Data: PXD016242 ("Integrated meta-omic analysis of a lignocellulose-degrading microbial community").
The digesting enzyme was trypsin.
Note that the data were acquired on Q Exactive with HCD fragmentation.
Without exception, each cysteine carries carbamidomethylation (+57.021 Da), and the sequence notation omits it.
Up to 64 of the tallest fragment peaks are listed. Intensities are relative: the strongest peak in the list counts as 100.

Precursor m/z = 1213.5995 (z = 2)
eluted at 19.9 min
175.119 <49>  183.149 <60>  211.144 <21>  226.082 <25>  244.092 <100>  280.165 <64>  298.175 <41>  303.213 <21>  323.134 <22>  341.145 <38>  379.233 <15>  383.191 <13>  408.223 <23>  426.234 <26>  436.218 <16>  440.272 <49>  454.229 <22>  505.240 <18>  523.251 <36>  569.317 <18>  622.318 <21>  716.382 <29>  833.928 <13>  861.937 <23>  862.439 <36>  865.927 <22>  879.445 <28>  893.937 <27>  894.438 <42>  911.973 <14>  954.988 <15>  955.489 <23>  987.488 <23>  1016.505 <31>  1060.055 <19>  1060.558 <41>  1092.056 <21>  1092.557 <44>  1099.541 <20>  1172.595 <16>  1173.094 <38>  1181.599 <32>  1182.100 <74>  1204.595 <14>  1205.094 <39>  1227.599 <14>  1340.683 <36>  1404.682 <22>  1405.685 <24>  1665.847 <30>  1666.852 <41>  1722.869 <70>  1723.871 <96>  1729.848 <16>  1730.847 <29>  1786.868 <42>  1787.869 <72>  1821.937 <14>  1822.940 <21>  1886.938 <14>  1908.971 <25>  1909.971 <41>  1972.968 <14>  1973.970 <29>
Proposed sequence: ENPISVGPLDLQM[Oxidation]HYFEHKR, probability 99%
Modifications: oxidation on M13; Precursor error: -0.2 ppm; Bonds covered: 13 of 19; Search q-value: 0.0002; Source protein: Pyruvate flavodoxin/ferredoxin oxidoreductase domain protein (Cthe_2392, A3DI15); Position in protein: 204-223; Precursor neutral mass: 2425.184 Da
Assignments: 175.119: y1, 226.082: b2-H2O, 244.092: b2, 280.165: PIS-H2O internal, 298.175: PIS internal, 303.213: y2, 323.134: b3-H2O, 341.145: b3, 383.191: GPLD internal, 426.234: a4, 436.218: b4-H2O, 440.272: y3, 454.229: b4, 523.251: b5-H2O, 569.317: y4, 622.318: b6-H2O, 716.382: y5, 861.937: y14-CH4SO²⁺, 862.439: y14-CH4SO²⁺ M+1, 879.445: y6, 893.937: y14²⁺, 894.438: y14²⁺ M+1, 1016.505: y7, 1060.055: y18-CH4SO²⁺, 1060.558: y18-CH4SO²⁺ M+1, 1092.056: y18²⁺, 1092.557: y18²⁺ M+1, 1099.541: y8-CH4SO, 1181.599: precursor-CH4SO²⁺, 1182.100: precursor-CH4SO²⁺ M+1, 1204.595: precursor-H2O²⁺, 1205.094: precursor-NH3²⁺, 1227.599: y9-CH4SO, 1340.683: y10-CH4SO, 1404.682: y10, 1405.685: y10 M+1, 1665.847: y13-CH4SO, 1666.852: y13-CH4SO M+1, 1722.869: y14-CH4SO, 1723.871: y14-CH4SO M+1, 1729.848: y13, 1730.847: y13 M+1, 1786.868: y14, 1787.869: y14 M+1, 1821.937: y15-CH4SO, 1822.940: y15-CH4SO M+1, 1908.971: y16-CH4SO, 1909.971: y16-CH4SO M+1, 1972.968: y16, 1973.970: y16 M+1